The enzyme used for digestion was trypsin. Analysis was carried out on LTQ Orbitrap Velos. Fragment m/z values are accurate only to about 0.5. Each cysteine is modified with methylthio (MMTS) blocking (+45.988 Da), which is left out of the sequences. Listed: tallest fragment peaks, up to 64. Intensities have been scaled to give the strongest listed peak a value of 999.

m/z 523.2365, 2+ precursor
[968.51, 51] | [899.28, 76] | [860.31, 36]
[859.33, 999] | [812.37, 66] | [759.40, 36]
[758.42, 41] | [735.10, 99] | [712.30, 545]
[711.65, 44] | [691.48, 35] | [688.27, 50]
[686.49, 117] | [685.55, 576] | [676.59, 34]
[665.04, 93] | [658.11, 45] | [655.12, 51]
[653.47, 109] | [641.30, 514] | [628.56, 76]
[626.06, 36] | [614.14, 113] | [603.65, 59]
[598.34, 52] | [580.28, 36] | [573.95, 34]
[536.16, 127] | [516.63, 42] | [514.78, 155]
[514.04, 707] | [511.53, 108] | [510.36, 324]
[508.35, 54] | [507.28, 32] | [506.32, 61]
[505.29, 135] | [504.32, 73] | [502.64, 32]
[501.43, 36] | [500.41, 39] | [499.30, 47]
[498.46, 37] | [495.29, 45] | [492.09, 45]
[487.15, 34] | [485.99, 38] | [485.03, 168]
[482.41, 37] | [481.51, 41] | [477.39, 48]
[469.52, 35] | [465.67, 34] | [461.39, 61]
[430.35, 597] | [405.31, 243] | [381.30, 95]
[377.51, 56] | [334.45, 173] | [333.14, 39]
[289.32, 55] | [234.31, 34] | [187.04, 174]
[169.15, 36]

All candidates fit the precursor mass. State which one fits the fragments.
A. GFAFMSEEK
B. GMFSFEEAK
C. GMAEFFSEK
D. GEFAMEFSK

D = GEFAMEFSK.

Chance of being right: 0.99
Ions assigned: y2 at 234.31, y3 at 381.30, y4 at 510.36, y5 at 641.30, y6 at 712.30, y7 at 859.33, y7^2 at 430.35, b2 at 187.04, b4 at 405.31, b5 at 536.16, b6 at 665.04, b7 at 812.37, b8 at 899.28, b2-H2O at 169.15, p-H2O^2 at 514.04, y4 isotope at 511.53, y7 isotope at 860.31